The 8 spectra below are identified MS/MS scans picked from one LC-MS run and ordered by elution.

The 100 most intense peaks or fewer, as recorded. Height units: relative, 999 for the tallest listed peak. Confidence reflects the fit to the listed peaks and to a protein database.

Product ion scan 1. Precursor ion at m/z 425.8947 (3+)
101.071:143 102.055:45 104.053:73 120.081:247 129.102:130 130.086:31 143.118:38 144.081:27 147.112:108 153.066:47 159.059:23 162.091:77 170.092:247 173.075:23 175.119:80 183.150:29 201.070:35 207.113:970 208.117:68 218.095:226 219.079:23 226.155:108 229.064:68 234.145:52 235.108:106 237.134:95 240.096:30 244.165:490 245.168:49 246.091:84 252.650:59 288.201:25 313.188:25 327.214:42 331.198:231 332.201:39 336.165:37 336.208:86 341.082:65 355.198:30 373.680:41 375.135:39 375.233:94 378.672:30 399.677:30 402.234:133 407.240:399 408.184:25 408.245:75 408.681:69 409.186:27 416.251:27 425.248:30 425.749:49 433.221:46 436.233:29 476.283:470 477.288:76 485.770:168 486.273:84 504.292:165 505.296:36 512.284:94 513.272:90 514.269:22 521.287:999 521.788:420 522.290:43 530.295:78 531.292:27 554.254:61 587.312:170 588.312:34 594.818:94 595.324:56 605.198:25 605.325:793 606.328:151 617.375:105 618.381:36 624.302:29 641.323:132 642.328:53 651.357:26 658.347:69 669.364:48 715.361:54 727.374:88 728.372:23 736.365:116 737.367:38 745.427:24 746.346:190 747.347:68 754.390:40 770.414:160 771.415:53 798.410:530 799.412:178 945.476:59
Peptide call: SFAVRPSGTEPK
Reliability: 0.99
Error: +0.3 ppm
Backbone bonds with an ion: 7 of 11
From protein: Phosphoglucomutase/phosphomannomutase alpha/beta/alpha domain I (Amuc_0155, B2ULV5)
Species: Akkermansia muciniphila
Order taken from the database: P6-E10
Explained peaks: [(102.06, "immonium E"), (120.08, "immonium F"), (129.10, "y1-H2O"), (130.09, "y1-NH3"), (147.11, "y1"), (207.11, "a2"), (208.12, "a2 M+1"), (226.16, "y2-H2O"), (235.11, "b2"), (244.17, "y2"), (245.17, "y2 M+1"), (327.21, "internal AVR"), (355.20, "y3-H2O"), (436.23, "y8²⁺"), (485.77, "y9²⁺"), (486.27, "y9²⁺ M+1"), (512.28, "y10-H2O²⁺"), (513.27, "y5-H2O"), (521.29, "y10²⁺"), (521.79, "y10²⁺ M+1"), (522.29, "y10²⁺ M+2"), (594.82, "y11²⁺"), (595.32, "y11²⁺ M+1"), (715.36, "y7")]
Probable co-eluting peptide: VHVAPLQQAPSK, charge 3, m/z 425.58; its peaks: y2 234.15, b2 237.13, y3 331.20, y4 402.23, b4 407.24, b5 504.29, y5 530.30, b6 617.38, y6 658.35

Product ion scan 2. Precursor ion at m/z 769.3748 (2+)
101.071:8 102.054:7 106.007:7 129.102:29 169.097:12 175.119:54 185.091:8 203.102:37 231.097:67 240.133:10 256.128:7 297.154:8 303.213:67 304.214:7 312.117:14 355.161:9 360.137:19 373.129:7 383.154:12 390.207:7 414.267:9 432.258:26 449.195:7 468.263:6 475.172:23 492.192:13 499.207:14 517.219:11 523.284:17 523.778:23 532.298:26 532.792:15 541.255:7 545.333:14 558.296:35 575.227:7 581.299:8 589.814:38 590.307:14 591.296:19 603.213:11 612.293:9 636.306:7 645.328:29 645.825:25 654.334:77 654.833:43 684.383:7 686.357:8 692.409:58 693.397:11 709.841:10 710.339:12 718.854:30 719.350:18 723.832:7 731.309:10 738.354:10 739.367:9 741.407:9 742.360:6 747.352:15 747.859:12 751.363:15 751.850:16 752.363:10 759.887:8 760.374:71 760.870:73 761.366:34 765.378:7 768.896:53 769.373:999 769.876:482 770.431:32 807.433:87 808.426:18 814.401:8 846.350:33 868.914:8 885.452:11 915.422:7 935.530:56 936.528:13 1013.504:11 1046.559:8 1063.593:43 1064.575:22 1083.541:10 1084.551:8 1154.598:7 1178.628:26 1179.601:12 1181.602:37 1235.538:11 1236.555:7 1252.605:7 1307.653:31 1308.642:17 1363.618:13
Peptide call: TEEDQKDFLEKR
Reliability: 0.90
Error: -4.5 ppm
Backbone bonds with an ion: 11 of 11
From protein: HlyD family efflux transporter periplasmic adaptor subunit (Amuc_0694, B2UPZ6)
Species: Akkermansia muciniphila
Order taken from the database: none
Explained peaks: [(101.07, "immonium Q"), (102.05, "immonium E"), (175.12, "y1"), (203.10, "a2"), (231.10, "b2"), (303.21, "y2"), (304.21, "y2 M+1"), (360.14, "b3"), (432.26, "y3"), (468.26, "y7²⁺"), (475.17, "b4"), (523.28, "y8-H2O²⁺"), (523.78, "y8-NH3²⁺"), (532.30, "y8²⁺"), (545.33, "y4"), (581.30, "y9-NH3²⁺"), (589.81, "y9²⁺"), (645.33, "y10-H2O²⁺"), (645.83, "y10-H2O²⁺ M+1"), (654.33, "y10²⁺"), (654.83, "y10²⁺ M+1"), (692.41, "y5"), (709.84, "y11-H2O²⁺"), (710.34, "y11-NH3²⁺"), (718.85, "y11²⁺"), (719.35, "y11²⁺ M+1"), (731.31, "b6"), (760.37, "precursor-H2O²⁺"), (760.87, "precursor-NH3²⁺"), (761.37, "precursor-NH3²⁺ M+1"), (769.37, "precursor²⁺"), (769.88, "precursor²⁺ M+1"), (807.43, "y6"), (846.35, "b7"), (935.53, "y7"), (936.53, "y7 M+1"), (1046.56, "y8-NH3"), (1063.59, "y8"), (1178.63, "y9"), (1235.54, "b10"), (1307.65, "y10"), (1363.62, "b11")]

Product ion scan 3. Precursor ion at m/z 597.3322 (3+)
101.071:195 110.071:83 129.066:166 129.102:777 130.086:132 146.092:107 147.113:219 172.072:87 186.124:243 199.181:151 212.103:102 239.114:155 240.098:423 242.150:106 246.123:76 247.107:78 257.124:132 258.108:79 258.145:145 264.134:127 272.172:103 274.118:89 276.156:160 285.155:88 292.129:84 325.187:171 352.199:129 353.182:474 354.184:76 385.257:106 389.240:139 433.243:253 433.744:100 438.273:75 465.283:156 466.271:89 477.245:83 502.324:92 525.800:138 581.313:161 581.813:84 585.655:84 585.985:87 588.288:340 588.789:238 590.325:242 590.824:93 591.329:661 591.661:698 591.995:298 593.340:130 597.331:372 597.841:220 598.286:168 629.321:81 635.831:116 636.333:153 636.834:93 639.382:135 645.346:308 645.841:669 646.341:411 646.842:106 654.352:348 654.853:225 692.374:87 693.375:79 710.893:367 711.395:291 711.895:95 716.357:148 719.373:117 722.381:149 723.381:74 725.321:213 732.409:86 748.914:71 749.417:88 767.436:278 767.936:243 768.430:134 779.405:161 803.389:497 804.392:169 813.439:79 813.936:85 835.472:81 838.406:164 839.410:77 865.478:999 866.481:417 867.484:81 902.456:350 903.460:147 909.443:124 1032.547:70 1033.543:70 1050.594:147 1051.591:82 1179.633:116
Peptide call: QQLIQEGKPEHLLEK
Reliability: 0.99
Error: +0.8 ppm
Backbone bonds with an ion: 11 of 14
From protein: Elongation factor Ts (tsf, B2UPX5)
Species: Akkermansia muciniphila
Order taken from the database: G7-K8, P9-E10
Explained peaks: [(101.07, "a1"), (110.07, "immonium H"), (129.10, "y1-H2O"), (130.09, "y1-NH3"), (147.11, "y1"), (186.12, "internal GK"), (239.11, "b2-H2O"), (240.10, "b2-NH3"), (242.15, "internal QL"), (257.12, "b2"), (258.11, "internal QE"), (258.15, "y2-H2O"), (276.16, "y2"), (352.20, "b3-H2O"), (353.18, "b3-NH3"), (354.18, "b3-NH3 M+1"), (389.24, "y3"), (433.24, "y7²⁺"), (433.74, "y7²⁺ M+1"), (465.28, "b4-H2O"), (466.27, "b4-NH3"), (477.25, "internal PEHL"), (502.32, "y4"), (525.80, "y9²⁺"), (581.31, "y10-H2O²⁺"), (581.81, "y10-H2O²⁺ M+1"), (590.33, "y10²⁺"), (590.82, "y10²⁺ M+1"), (591.33, "precursor-H2O³⁺"), (591.66, "precursor-H2O³⁺ M+1"), (592.00, "precursor-H2O³⁺ M+2"), (593.34, "b5-H2O"), (597.33, "precursor³⁺"), (635.83, "b11-H2O²⁺"), (636.33, "b11-H2O²⁺ M+1"), (636.83, "b11-H2O²⁺ M+2"), (639.38, "y5"), (645.35, "y11-H2O²⁺"), (645.84, "y11-NH3²⁺"), (646.34, "y11-NH3²⁺ M+1"), (646.84, "y11-NH3²⁺ M+2"), (654.35, "y11²⁺"), (654.85, "y11²⁺ M+1"), (692.37, "b12-H2O²⁺"), (710.89, "y12²⁺"), (711.40, "y12²⁺ M+1"), (711.90, "y12²⁺ M+2"), (719.37, "internal PEHLLE"), (722.38, "b6-H2O"), (723.38, "b6-H2O M+1"), (748.91, "b13-H2O²⁺"), (749.42, "b13-H2O²⁺ M+1"), (767.44, "y13²⁺"), (767.94, "y13²⁺ M+1"), (779.41, "b7-H2O"), (813.44, "b14-H2O²⁺"), (813.94, "b14-H2O²⁺ M+1"), (865.48, "y7"), (866.48, "y7 M+1"), (867.48, "y7 M+2"), (1050.59, "y9"), (1051.59, "y9 M+1"), (1179.63, "y10")]
Probable co-eluting peptide: QYVSSEDIPR, charge 2, m/z 597.29; its peaks: y2 272.17, b2 292.13, y3 385.26, y5 629.32, y6 716.36, y7 803.39, y8 902.46

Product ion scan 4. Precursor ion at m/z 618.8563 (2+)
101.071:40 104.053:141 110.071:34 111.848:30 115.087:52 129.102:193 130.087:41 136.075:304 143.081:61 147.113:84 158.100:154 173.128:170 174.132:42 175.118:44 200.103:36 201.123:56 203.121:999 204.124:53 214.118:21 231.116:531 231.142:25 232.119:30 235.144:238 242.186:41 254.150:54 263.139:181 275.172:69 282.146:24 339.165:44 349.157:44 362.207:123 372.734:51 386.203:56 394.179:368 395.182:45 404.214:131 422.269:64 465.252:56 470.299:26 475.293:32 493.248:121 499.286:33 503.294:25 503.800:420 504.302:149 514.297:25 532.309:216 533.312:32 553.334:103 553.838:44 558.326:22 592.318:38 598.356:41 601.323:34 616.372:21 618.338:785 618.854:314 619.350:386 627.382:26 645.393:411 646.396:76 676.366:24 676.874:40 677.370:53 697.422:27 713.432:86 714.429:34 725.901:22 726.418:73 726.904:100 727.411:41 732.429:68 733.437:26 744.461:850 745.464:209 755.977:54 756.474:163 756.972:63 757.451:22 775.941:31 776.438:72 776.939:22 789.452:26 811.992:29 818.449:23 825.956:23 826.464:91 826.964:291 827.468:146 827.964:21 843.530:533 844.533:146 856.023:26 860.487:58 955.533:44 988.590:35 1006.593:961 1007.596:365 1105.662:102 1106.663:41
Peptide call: MVYVVLKEGAK
Reliability: 0.99
Error: +2.6 ppm
Backbone bonds with an ion: 9 of 10
From protein: Meso-diaminopimelate D-dehydrogenase (Amuc_0581, B2UPE1)
Species: Akkermansia muciniphila
Order taken from the database: G9-A10
Explained peaks: [(104.05, "immonium M"), (129.10, "y1-H2O"), (130.09, "y1-NH3"), (136.08, "immonium Y"), (147.11, "y1"), (201.12, "y2-NH3"), (203.12, "a2"), (204.12, "a2 M+1"), (231.12, "b2"), (232.12, "b2 M+1"), (235.14, "internal VY-CO"), (242.19, "internal LK"), (263.14, "internal VY"), (275.17, "y3"), (362.21, "internal VYV"), (372.73, "y7²⁺"), (386.20, "y4-H2O"), (394.18, "b3"), (395.18, "b3 M+1"), (404.21, "y4"), (422.27, "y8²⁺"), (465.25, "a4"), (470.30, "internal VLKE"), (475.29, "internal YVVL"), (493.25, "b4"), (503.80, "y9²⁺"), (504.30, "y9²⁺ M+1"), (514.30, "y5-H2O"), (532.31, "y5"), (533.31, "y5 M+1"), (553.33, "y10²⁺"), (553.84, "y10²⁺ M+1"), (592.32, "b5"), (618.85, "precursor²⁺"), (627.38, "y6-H2O"), (645.39, "y6"), (646.40, "y6 M+1"), (744.46, "y7"), (745.46, "y7 M+1"), (843.53, "y8"), (844.53, "y8 M+1"), (988.59, "y9-H2O"), (1006.59, "y9"), (1007.60, "y9 M+1"), (1105.66, "y10"), (1106.66, "y10 M+1")]

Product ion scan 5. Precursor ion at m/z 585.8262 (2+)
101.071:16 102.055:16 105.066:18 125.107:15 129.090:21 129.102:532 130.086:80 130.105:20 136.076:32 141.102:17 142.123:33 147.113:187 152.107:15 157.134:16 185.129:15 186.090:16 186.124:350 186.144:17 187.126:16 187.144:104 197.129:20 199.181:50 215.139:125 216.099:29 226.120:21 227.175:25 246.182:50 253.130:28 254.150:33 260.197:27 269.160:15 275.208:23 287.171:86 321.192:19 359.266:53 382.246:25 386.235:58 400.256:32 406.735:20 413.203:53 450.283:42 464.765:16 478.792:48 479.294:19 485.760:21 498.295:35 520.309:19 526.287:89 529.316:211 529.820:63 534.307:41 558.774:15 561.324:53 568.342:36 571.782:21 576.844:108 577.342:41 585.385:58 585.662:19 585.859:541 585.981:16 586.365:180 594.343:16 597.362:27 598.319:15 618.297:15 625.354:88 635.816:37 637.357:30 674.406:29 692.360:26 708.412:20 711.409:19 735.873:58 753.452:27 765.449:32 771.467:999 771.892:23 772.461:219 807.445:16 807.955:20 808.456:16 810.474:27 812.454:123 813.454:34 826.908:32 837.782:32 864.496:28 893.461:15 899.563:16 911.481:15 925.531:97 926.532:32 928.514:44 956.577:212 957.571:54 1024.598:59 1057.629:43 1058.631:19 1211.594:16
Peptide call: ELYKDYVLK
Reliability: 0.90
Error: +3.9 ppm
Backbone bonds with an ion: 6 of 8
From protein: Sel1 domain protein repeat-containing protein (Amuc_2163, B2UPU2)
Species: Akkermansia muciniphila
Order taken from the database: E1-L2, D5-Y6
Explained peaks: [(102.06, "a1"), (129.10, "y1-H2O"), (130.09, "y1-NH3"), (130.11, "y1-H2O M+1"), (136.08, "immonium Y"), (147.11, "y1"), (215.14, "a2"), (260.20, "y2"), (359.27, "y3"), (464.77, "y7²⁺"), (637.36, "y5"), (765.45, "y6"), (911.48, "y7-NH3"), (928.51, "y7")]
Probable co-eluting peptide: LTGKPLSDLVK, charge 2, m/z 585.86; its peaks: y2 246.18, b4 400.26, y5 561.32, y6 674.41, y7 771.47, b8 812.45, y8 899.56, b9 925.53, y9 956.58, b10 1024.60, y10 1057.63

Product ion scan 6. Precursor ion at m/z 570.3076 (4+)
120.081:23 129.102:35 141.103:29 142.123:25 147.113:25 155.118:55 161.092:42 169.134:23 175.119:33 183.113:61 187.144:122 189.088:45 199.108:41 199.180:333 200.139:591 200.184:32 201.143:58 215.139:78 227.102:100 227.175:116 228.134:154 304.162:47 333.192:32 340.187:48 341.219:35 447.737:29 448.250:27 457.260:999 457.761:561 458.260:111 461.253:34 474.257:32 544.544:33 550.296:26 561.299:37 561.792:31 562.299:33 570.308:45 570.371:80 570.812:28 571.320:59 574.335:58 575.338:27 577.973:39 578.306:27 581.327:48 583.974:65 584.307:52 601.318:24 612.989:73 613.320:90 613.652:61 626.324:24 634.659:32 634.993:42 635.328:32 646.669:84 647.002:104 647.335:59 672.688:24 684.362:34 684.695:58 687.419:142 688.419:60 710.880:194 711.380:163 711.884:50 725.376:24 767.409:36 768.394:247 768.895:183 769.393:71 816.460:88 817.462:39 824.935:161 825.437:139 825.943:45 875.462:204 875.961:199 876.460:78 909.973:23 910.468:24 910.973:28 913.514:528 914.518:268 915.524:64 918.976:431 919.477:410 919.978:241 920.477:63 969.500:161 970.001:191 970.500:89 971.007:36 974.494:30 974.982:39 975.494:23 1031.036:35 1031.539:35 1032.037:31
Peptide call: NILTSTLDGLRAEGLYKEER
Reliability: 0.99
Error: +2.1 ppm
Backbone bonds with an ion: 11 of 19
From protein: 2-amino-3-ketobutyrate coenzyme A ligase (kbl, B2ULD3)
Species: Akkermansia muciniphila
Order taken from the database: N1-I2, G9-E13, G14-Y16, K17-E18
Explained peaks: [(161.09, "internal TS-CO"), (175.12, "y1"), (187.14, "internal LT-CO"), (189.09, "internal TS"), (200.14, "a2"), (201.14, "a2 M+1"), (215.14, "internal LT"), (228.13, "b2"), (304.16, "y2"), (341.22, "b3"), (447.74, "y7²⁺"), (474.26, "y12³⁺"), (550.30, "y14³⁺"), (561.30, "y4"), (570.31, "precursor⁴⁺"), (583.97, "y15³⁺"), (584.31, "y15³⁺ M+1"), (612.99, "y16³⁺"), (613.32, "b6-NH3"), (646.67, "y17³⁺"), (647.00, "y17³⁺ M+1"), (647.34, "y17³⁺ M+2"), (684.36, "y18³⁺"), (684.70, "y18³⁺ M+1"), (710.88, "y12²⁺"), (711.38, "y12²⁺ M+1"), (711.88, "y12²⁺ M+2"), (768.39, "y13²⁺"), (768.90, "y13²⁺ M+1"), (769.39, "y13²⁺ M+2"), (824.94, "y14²⁺"), (825.44, "y14²⁺ M+1"), (825.94, "y14²⁺ M+2"), (875.46, "y15²⁺"), (875.96, "y15²⁺ M+1"), (876.46, "y15²⁺ M+2"), (909.97, "y16-H2O²⁺"), (910.47, "y16-H2O²⁺ M+1"), (910.97, "y16-H2O²⁺ M+2"), (918.98, "y16²⁺"), (919.48, "y16²⁺ M+1"), (919.98, "y16²⁺ M+2"), (920.48, "y16²⁺ M+3"), (969.50, "y17²⁺"), (970.00, "y17²⁺ M+1"), (970.50, "y17²⁺ M+2"), (971.01, "y17²⁺ M+3")]
Probable co-eluting peptide: IIPEILQWK, charge 2, m/z 570.35; its peaks: y1 147.11, b2 227.18, y2 333.19, y3 461.25, y4 574.34, y5 687.42, y6 816.46, y7 913.51

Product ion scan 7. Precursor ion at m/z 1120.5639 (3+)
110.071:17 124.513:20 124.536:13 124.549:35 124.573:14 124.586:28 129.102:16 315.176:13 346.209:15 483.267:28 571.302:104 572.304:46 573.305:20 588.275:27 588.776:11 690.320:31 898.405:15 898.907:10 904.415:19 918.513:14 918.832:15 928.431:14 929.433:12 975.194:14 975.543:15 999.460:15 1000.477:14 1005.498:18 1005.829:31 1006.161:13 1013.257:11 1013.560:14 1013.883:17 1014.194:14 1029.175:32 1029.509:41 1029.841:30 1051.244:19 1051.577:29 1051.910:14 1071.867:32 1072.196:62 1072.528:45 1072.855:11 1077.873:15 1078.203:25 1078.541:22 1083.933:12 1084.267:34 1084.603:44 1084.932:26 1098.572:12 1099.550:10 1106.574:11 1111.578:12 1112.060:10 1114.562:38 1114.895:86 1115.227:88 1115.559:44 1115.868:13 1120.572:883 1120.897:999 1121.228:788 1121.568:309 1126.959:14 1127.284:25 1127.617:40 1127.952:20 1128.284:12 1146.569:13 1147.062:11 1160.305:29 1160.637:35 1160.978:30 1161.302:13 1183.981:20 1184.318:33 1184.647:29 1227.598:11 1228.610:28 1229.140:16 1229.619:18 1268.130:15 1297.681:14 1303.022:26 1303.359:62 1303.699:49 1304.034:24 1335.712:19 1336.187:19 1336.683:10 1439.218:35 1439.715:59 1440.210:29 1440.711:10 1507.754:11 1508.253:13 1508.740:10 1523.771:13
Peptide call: ASRPYDVDRDGFVMGEGAGVVILETLEHAQK
Reliability: 0.90
Error: +2.5 ppm
Backbone bonds with an ion: 8 of 30
From protein: 3-oxoacyl-[acyl-carrier-protein] synthase 2 (Amuc_1327, B2UKM8)
Species: Akkermansia muciniphila
Order taken from the database: A1-R3, P4-D6, V7-D8, R9-D10, G11-E16, G17-I22, L23-E27, A29-K31
Explained peaks: [(110.07, "immonium H"), (129.10, "y1-H2O"), (315.18, "b3"), (346.21, "y3"), (483.27, "y4"), (588.28, "b10²⁺"), (588.78, "b10²⁺ M+1"), (690.32, "b6"), (898.41, "b16²⁺"), (898.91, "b16²⁺ M+1"), (904.42, "b8"), (1114.56, "precursor-H2O³⁺"), (1114.90, "precursor-NH3³⁺"), (1115.23, "precursor-NH3³⁺ M+1"), (1115.56, "precursor-NH3³⁺ M+2"), (1146.57, "b22²⁺"), (1147.06, "b22²⁺ M+1"), (1228.61, "y23²⁺"), (1439.22, "b27²⁺"), (1439.72, "b27²⁺ M+1"), (1440.21, "b27²⁺ M+2"), (1440.71, "b27²⁺ M+3"), (1507.75, "b28²⁺"), (1508.25, "b28²⁺ M+1")]

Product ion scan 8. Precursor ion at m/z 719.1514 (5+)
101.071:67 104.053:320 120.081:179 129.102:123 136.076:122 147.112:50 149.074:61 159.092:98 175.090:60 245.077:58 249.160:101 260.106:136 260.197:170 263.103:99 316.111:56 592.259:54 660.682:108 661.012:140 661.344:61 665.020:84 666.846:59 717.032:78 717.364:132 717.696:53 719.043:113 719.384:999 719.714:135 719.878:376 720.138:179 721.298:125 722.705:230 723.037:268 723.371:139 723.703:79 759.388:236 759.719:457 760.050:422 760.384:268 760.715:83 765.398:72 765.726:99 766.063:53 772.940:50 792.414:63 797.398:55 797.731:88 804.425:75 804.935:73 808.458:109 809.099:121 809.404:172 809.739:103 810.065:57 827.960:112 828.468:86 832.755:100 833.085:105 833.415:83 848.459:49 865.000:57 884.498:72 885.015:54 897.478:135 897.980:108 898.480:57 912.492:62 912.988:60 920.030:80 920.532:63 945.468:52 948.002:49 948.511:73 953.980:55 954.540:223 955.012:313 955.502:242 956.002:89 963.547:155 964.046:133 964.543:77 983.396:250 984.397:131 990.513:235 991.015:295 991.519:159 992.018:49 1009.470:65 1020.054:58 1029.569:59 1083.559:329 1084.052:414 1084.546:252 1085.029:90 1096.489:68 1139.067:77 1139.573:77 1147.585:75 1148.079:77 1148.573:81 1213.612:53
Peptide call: IYDEAEFDLAMQWADSVFKFAEDKNRPDLK
Reliability: 0.99
Error: +5.0 ppm
Backbone bonds with an ion: 13 of 29
From protein: L-fucose isomerase (fucI, B2UN39)
Species: Akkermansia muciniphila
Order taken from the database: I1-A5, F7-D8, A10-M11, S16-V17, F18-K19, F20-D28
Explained peaks: [(101.07, "immonium Q"), (104.05, "immonium M"), (120.08, "immonium F"), (129.10, "y1-H2O"), (136.08, "immonium Y"), (147.11, "y1"), (159.09, "immonium W"), (245.08, "internal DE"), (249.16, "a2"), (260.11, "internal MQ"), (260.20, "y2"), (263.10, "internal FD"), (592.26, "b5"), (660.68, "y17³⁺"), (661.01, "y17³⁺ M+1"), (661.34, "y17³⁺ M+2"), (666.85, "y11²⁺"), (721.30, "b6"), (722.71, "y18³⁺"), (723.04, "y18³⁺ M+1"), (723.37, "y18³⁺ M+2"), (723.70, "y18³⁺ M+3"), (765.40, "y19³⁺"), (765.73, "y19³⁺ M+1"), (766.06, "y19³⁺ M+2"), (804.43, "y13²⁺"), (804.94, "y13²⁺ M+1"), (832.76, "y21³⁺"), (833.09, "y21³⁺ M+1"), (833.42, "y21³⁺ M+2"), (897.48, "y15²⁺"), (897.98, "y15²⁺ M+1"), (898.48, "y15²⁺ M+2"), (955.01, "y16²⁺"), (983.40, "b8"), (984.40, "b8 M+1"), (990.51, "y17²⁺"), (991.02, "y17²⁺ M+1"), (991.52, "y17²⁺ M+2"), (992.02, "y17²⁺ M+3"), (1083.56, "y18²⁺"), (1084.05, "y18²⁺ M+1"), (1084.55, "y18²⁺ M+2"), (1096.49, "b9"), (1139.07, "y19-NH3²⁺"), (1139.57, "y19-NH3²⁺ M+1"), (1147.59, "y19²⁺"), (1148.08, "y19²⁺ M+1"), (1148.57, "y19²⁺ M+2")]

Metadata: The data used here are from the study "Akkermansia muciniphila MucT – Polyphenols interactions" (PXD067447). The analysed material came from Akkermansia muciniphila ATCC BAA-835. Experimental condition: strain: MucT (ATCC BAA-835); material: cells; medium: basal medium; treatment: vehicle control; time: 21 h. Protease used: trypsin. Mass spectrometer: Orbitrap Exploris 480. Fragmentation method: HCD.